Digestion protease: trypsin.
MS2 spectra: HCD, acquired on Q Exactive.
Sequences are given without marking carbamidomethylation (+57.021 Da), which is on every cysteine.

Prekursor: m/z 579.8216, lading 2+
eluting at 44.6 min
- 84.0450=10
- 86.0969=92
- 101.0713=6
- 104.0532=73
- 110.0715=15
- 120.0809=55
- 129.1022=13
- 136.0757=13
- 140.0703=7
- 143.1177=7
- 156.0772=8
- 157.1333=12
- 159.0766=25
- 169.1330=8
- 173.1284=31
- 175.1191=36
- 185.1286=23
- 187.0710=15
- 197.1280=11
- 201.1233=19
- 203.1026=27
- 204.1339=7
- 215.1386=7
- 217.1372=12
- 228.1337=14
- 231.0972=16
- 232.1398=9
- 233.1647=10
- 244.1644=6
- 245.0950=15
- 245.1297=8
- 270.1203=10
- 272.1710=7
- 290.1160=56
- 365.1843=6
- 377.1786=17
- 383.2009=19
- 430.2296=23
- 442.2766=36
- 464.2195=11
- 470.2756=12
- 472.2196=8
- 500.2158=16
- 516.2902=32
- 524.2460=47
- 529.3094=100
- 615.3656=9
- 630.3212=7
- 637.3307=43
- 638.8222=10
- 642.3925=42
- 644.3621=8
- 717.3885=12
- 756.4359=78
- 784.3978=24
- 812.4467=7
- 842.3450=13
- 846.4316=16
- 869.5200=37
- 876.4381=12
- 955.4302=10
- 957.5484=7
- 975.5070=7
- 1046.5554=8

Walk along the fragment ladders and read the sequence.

Precursor at m/z 579.8216 and 2+, hence neutral mass 1157.629 Da.

From the C-terminus, the y series, with water plus one proton (19.018) as its origin:
y1 175.1191: +156.1013 = R
y2 232.1398: +57.0207 = G
y4 442.2766: +210.1368 = a gap consistent with L/I + P
y5 529.3094: +87.0328 = S
y6 642.3925: +113.0831 = L/I
y7 756.4359: +114.0434 = N
y8 869.5200: +113.0841 = L/I
Step from the last y ion to MH+: 289.12 = unidentified residues

b series, N-terminal residue first, counted from a proton (1.007):
b2 159.0766: +158.0693 = a gap consistent with A + S, or G + T
b3 290.1160: +131.0394 = M
b 630.3212: +340.2052 = unidentified residues

Together the steps give [158.0693 Da]MLNLS[210.1368 Da]GR, with each open stretch written as its mass. Leu and Ile weigh the same, so both are written L.

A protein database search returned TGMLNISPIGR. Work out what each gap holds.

TG weighs 158.069, for the gap of 158.0693.
PI weighs 210.137, for the gap of 210.1368.
Whole peptide: calculated 1157.623 Da, measured 1157.629.

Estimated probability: 99%
Peak labels:
86.0969 → immonium L/I
104.0532 → immonium M
159.0766 → b2
173.1284 → int(IS-CO)
175.1191 → y1
201.1233 → int(IS)
217.1372 → int(ML-CO)
228.1337 → int(LN)
232.1398 → y2
245.1297 → int(ML)
290.1160 → b3
442.2766 → y4
500.2158 → b5-NH3
529.3094 → y5
630.3212 → b6
642.3925 → y6
756.4359 → y7
869.5200 → y8
Probable second peptide in the scan: TETMHQNLFLFSDR [z=3] - b2 231.0972, y3 377.1786, y4 524.2460, y5 637.3307, y6 784.3978, b7 842.3450, b8 955.4302